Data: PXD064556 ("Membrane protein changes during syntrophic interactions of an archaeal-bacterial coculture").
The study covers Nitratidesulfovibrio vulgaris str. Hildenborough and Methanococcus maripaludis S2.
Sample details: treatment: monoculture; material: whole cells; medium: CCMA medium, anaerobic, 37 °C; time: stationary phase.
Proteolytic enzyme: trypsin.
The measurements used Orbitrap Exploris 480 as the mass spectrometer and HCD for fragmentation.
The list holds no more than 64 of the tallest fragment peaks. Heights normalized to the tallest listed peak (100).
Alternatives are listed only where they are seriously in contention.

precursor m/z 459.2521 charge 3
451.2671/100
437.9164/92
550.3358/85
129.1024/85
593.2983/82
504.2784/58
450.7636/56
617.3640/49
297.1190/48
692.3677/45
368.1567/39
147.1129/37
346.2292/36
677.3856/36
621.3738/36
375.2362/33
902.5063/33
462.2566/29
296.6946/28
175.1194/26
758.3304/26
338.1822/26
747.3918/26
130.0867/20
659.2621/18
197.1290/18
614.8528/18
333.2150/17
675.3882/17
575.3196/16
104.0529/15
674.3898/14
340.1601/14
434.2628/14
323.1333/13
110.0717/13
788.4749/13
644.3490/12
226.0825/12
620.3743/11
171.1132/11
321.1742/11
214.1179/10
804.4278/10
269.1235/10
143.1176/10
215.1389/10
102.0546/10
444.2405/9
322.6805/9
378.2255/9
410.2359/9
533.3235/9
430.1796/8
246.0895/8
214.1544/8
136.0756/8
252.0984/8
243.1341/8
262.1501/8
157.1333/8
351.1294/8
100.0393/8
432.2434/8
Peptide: M(ox)PTKPLVMESVK
Assignment confidence: secure
Precursor mass error: +6.8 ppm
Intensity explained: 32%
Specificity: one end was not made by the enzyme
Order taken from the database: P2-K4, P5-L6, S10-V11
Ion assignments: 102.0546 = E immonium, 104.0529 = M immonium, 129.1024 = y1-H2O+, 130.0867 = y1-NH3+, 147.1129 = y1+, 333.2150 = y3+, 410.2359 = y11+++, 437.9164 = prec-CH4SO+++, 444.2405 = y4-H2O+, 462.2566 = y4+, 593.2983 = y5+, 614.8528 = y11++, 620.3743 = b6-CH4SO+, 692.3677 = y6+, 902.5063 = y8+